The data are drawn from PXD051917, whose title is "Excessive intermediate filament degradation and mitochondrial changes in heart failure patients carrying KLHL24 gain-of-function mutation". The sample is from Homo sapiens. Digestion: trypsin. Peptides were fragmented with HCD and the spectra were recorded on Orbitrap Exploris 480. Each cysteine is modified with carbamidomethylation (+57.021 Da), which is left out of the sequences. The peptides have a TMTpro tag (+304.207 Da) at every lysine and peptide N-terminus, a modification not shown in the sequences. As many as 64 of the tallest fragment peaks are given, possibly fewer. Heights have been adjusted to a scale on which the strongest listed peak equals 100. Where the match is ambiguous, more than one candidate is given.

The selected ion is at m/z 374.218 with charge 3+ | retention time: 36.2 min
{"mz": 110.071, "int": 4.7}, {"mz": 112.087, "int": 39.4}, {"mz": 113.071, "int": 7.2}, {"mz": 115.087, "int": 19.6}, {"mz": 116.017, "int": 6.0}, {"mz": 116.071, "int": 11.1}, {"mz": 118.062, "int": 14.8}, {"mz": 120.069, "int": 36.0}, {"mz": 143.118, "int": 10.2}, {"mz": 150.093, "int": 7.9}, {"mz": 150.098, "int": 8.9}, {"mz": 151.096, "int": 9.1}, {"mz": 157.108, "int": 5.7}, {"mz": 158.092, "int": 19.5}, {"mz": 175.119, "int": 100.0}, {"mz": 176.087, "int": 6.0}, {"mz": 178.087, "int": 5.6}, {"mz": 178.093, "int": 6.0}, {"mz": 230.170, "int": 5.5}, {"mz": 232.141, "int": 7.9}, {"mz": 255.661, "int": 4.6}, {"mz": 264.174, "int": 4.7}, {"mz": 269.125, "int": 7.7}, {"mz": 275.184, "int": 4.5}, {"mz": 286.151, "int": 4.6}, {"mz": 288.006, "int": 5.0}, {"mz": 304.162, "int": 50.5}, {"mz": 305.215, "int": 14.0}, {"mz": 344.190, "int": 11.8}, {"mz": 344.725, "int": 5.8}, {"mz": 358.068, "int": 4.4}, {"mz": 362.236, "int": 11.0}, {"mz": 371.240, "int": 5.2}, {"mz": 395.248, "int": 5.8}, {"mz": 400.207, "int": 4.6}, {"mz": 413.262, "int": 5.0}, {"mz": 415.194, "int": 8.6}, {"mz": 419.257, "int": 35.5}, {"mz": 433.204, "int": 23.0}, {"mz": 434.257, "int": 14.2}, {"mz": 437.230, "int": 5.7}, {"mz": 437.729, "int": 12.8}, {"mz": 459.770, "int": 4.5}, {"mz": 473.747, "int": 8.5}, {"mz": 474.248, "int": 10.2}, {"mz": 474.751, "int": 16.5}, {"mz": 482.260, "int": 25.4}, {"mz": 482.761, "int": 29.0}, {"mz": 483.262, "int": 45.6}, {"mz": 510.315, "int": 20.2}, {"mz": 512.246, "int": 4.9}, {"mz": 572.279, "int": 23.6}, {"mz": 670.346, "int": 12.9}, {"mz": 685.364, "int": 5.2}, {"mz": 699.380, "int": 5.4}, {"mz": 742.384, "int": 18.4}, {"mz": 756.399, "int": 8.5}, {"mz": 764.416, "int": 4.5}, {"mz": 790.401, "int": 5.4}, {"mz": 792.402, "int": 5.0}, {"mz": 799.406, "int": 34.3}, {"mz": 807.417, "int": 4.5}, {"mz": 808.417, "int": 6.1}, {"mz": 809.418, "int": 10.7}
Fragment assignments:
m/z 175.119: y1+
m/z 304.162: y2+
m/z 112.087: R-NH3 immonium
m/z 419.257: b2+
m/z 572.279: y4-NH3+
m/z 433.204: y3+
m/z 158.092: y1-NH3+
m/z 742.384: y6-NH3+
m/z 305.215: cleaved tag
m/z 362.236: b1+
m/z 415.194: y3-H2O+
m/z 344.725: b4++
m/z 157.108: y1-H2O+
m/z 685.364: y5-NH3+
m/z 286.151: y2-H2O+
Potential peptides:
* GGLREER [80%]
* GGIREER [15%]
The sequence fits with Ile and with Leu.